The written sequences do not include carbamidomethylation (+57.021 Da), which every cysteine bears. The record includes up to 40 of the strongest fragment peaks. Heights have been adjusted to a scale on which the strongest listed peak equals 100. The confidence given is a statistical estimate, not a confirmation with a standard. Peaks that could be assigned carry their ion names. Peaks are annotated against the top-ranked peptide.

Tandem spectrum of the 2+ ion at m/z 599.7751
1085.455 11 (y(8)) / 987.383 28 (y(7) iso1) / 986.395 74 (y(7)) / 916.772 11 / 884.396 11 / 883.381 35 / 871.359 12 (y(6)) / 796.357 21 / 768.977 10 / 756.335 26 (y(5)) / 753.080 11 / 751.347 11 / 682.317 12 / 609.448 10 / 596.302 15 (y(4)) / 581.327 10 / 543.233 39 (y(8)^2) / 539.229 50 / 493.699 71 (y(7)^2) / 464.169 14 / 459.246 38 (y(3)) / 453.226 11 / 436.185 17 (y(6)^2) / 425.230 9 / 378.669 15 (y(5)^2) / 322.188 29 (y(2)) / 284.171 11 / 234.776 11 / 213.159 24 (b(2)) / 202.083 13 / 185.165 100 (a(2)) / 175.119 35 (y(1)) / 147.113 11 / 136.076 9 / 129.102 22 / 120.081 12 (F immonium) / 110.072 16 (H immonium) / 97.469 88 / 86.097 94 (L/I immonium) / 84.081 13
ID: LVDDCHHFR
Estimated confidence: 99%
Modified residues: only the fixed ones
Precursor mass error: +0.6 ppm
Matched intensity: 62%
Bond coverage: 8 of 8

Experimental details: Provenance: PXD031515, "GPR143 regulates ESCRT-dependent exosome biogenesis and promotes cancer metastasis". The sample material stems from Homo sapiens. MS used: Q Exactive.